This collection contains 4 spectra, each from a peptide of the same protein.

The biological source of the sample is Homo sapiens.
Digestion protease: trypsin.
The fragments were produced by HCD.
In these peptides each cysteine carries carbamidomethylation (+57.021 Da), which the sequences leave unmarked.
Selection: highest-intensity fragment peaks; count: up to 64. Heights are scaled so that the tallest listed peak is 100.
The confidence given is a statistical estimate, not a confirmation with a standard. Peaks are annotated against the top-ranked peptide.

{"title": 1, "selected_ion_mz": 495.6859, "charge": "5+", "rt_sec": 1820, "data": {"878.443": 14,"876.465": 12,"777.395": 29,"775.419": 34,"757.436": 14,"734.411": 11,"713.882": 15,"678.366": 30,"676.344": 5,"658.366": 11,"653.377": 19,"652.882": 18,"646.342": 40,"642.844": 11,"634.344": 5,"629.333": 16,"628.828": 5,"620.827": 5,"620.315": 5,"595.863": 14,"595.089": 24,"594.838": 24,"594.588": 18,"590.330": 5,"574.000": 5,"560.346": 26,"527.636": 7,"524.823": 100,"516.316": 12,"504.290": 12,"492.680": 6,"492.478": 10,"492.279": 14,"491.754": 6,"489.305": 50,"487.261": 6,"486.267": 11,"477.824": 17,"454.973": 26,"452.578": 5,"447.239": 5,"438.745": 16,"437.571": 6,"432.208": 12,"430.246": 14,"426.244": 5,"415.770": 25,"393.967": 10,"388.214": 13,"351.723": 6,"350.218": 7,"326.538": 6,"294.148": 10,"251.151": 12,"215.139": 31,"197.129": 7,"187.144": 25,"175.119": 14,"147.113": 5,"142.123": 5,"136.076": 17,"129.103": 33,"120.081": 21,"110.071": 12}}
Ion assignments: imm. H at 110.071; imm. F at 120.081; imm. Y at 136.076; y1 at 175.119; b2 at 197.129; int(HL) at 251.151; y8^3 at 326.538; y9^3 at 350.218; y6^2 at 351.723; y7^2 at 415.770; b7-H2O^2 at 438.745; b11^3 at 452.578; y8^2 at 489.305; p-NH3^5 at 492.279; p-NH3^5 13C at 492.478; p-NH3^5 13C2 at 492.680; b8^2 at 504.290; y9-NH3^2 at 516.316; y9^2 at 524.823; y14^3 at 527.636; y10^2 at 560.346; y11^2 at 595.863; b5 at 629.333; b10-NH3^2 at 634.344; b10^2 at 642.844; y12^2 at 652.882; int(PRFEK) at 658.366; b11^2 at 678.366; b12^2 at 713.882; y13^2 at 734.411; b6 at 757.436
Putative peptide: VPRFEKHLYNAAAFKARTKAR (99%)

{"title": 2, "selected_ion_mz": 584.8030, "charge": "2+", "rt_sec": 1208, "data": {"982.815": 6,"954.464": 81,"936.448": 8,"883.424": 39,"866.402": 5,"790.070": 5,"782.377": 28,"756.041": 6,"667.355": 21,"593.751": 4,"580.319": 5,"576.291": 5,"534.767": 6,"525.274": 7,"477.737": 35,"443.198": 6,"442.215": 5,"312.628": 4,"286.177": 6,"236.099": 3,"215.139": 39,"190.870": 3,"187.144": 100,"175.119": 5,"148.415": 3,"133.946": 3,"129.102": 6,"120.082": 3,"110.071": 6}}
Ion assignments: y1 at 175.119; a2 at 187.144; b2 at 215.139; b3 at 286.177; y7^2 at 442.215; y8^2 at 477.737; y9-H2O^2 at 525.274; p-NH3^2 at 576.291; y4 at 580.319; y5 at 667.355; y6 at 782.377; y7-NH3 at 866.402; y7 at 883.424; y8-H2O at 936.448; y8 at 954.464
Putative peptide: TLATDSNKYR (99%)

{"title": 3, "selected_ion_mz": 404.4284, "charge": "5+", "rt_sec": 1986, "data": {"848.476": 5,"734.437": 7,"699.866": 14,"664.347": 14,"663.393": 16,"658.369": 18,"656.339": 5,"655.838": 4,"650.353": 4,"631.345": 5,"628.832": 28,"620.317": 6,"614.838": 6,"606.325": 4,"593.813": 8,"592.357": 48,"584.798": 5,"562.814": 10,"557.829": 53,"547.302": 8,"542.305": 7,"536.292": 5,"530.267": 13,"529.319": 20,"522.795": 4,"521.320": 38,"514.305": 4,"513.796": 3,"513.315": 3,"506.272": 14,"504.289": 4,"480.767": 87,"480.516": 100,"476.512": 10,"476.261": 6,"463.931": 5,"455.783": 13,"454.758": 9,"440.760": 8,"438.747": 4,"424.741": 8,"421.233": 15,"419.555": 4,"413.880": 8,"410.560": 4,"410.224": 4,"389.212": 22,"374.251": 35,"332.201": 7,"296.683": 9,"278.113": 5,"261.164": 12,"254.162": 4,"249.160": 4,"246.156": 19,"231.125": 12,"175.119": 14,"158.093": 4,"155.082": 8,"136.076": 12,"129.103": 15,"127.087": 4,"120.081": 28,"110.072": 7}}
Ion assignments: imm. H at 110.072; imm. F at 120.081; imm. Y at 136.076; y1-NH3 at 158.093; y1 at 175.119; y2 at 246.156; y4^2 at 261.164; y5^2 at 296.683; y6^2 at 332.201; y3 at 374.251; y11^3 at 421.233; y8^2 at 424.741; b7-H2O^2 at 438.747; y12^3 at 463.931; b12^3 at 476.261; b8^2 at 504.289; y9^2 at 506.272; y4 at 521.320; y10^2 at 562.814; y5 at 592.357; y11^2 at 631.345; int(PRFEK) at 658.369; y6 at 663.393; y7 at 734.437; y8 at 848.476
Putative peptide: VPRFEKHLYNAAAFKAR (99%)

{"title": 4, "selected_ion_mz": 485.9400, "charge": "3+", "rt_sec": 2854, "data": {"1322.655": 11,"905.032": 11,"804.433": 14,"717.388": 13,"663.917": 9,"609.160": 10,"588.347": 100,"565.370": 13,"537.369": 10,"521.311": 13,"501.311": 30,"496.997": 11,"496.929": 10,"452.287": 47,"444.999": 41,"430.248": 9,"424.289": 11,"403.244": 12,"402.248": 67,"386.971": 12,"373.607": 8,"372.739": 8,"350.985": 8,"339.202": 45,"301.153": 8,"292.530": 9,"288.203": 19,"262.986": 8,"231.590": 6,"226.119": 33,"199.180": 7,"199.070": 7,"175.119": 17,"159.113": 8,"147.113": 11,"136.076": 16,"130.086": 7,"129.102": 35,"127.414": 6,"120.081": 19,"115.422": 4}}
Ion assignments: y1 at 175.119; int(PQ) at 226.119; y2 at 288.203; int(SVN) at 301.153; b3 at 339.202; y3 at 402.248; a4 at 424.289; b4 at 452.287; y4 at 501.311; b5 at 565.370; y5 at 588.347; y6 at 717.388
Putative peptide: LPQLLSSESVNLR (90%)

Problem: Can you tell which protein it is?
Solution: Interferon-related developmental regulator 2 (IFRD2, Q12894).

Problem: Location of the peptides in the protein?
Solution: LPQLLSSESVNLR (265-277), TLATDSNKYR (312-321), VPRFEKHLYNAAAFKAR (411-427), VPRFEKHLYNAAAFKARTKAR (411-431).

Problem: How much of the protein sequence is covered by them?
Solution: 10% coverage, from 44 of 442 residues.